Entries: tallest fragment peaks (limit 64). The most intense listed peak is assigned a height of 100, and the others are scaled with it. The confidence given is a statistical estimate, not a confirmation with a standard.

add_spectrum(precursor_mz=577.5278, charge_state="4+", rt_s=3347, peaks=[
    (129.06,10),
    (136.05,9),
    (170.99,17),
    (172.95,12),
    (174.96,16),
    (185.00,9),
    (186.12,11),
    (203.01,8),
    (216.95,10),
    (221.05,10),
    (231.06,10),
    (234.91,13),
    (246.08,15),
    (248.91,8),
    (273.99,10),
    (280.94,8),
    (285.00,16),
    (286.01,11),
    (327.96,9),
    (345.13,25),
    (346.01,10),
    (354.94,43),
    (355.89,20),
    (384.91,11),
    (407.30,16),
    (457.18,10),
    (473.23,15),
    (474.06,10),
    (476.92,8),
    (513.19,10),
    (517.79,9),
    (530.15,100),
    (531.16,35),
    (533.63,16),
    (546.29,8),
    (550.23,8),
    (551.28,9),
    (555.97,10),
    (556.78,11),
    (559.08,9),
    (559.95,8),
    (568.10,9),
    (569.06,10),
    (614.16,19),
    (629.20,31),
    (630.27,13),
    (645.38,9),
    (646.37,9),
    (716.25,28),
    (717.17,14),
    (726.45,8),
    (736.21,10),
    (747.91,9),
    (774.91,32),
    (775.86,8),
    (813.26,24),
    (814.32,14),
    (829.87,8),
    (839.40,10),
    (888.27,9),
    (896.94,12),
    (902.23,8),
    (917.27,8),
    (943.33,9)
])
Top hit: IGN[Deamidated]TEDGAPHKEDEPSVGQVAR (50%); or IGNTEDGAPHKEDEPSVGQ[Deamidated]VAR (10%)
The doubt is over which residue is modified.
Fragment ions under the best match: 174.96 y(1) | 246.08 y(2) | 345.13 y(3) | 473.23 y(4) | 530.15 y(5) | 629.20 y(6) | 716.25 y(7) | 813.26 y(8) | 407.30 y(8)++ | 726.45 y(13)++ | 774.91 y(14)++ | 170.99 b(2) | 747.91 b(14)++ | 513.19 y(5)-NH3 | 829.87 y(16)-H2O++ | 531.16 y(5) iso1 | 630.27 y(6) iso1 | 717.17 y(7) iso1 | 814.32 y(8) iso1

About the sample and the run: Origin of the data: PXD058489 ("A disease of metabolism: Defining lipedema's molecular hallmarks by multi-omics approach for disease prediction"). The sample derives from Homo sapiens. Sample conditions: run type: fraction series; material: subcutaneous adipose tissue; fraction: gel slice 1. Proteins were proteolysed with trypsin. Spectra were acquired on Orbitrap Fusion Lumos. Fragment m/z values are accurate only to about 0.5.